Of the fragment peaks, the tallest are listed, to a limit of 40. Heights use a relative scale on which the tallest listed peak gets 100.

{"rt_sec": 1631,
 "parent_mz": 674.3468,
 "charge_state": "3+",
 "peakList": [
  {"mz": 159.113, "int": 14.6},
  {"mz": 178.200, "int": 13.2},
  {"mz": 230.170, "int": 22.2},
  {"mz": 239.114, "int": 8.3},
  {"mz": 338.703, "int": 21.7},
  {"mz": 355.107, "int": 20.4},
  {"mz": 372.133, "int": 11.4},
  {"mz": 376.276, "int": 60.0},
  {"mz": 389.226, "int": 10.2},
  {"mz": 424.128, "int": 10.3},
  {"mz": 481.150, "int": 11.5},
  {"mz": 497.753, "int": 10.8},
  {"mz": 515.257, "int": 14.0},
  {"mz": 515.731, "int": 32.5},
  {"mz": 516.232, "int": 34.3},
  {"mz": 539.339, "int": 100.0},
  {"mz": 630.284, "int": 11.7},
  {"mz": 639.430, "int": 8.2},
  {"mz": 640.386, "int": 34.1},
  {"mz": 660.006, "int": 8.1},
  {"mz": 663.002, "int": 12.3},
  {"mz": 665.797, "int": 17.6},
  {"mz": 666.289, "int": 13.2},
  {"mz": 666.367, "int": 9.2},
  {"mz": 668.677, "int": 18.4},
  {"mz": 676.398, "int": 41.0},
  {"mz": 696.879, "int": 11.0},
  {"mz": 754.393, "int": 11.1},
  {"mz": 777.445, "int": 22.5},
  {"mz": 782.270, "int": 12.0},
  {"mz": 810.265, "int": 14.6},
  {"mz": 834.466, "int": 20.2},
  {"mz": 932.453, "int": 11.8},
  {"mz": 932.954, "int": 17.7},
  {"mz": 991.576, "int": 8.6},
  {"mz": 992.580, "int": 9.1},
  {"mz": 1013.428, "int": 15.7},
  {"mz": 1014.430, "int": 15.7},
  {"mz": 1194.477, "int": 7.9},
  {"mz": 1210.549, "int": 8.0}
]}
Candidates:
1) SVGRDDREDITHTYK[+229.1629], probability 99%
Molecular formula: C82[13C]4H138N25[15N]O30 | Precursor mass error: +0.4 ppm | Bond coverage: 7 of 14 | Protein match: Protein-glutamine gamma-glutamyltransferase 2 (Tgm2, P21981) | Location: 430-444 | Species: Mus musculus | Precursor neutral mass: 2020.019 Da | Residues whose order the peaks leave open: S1-D5, R7-D9, I10-T11
Peak identities:
y1 376.28
y2 539.34
y3 640.39
y4 777.45
y4^2 389.23
y6 991.58
b5 515.26
b6 630.28
b9^2 515.73
b9-17 1013.43
a2 159.11
prec-17^3 668.68
internal TH 239.11
cleaved tag 230.17
b9^2 isotope 516.23
y6 isotope 992.58
b9-17 isotope 1014.43

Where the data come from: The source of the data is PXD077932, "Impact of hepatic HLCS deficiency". The sample material stems from Mus musculus. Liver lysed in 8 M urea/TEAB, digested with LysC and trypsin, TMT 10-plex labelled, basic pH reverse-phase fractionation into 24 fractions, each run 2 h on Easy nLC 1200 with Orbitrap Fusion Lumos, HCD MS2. Experimental condition: run type: fraction series; material: liver; genotype: Hlcs floxed; time: 24 h fasted; tmt mix: eGFP-injected control and iCre-injected Hlcs liver knockout; fraction: 5. Protein digestion was performed with trypsin. Note that the data were acquired on Orbitrap Fusion Lumos with HCD fragmentation.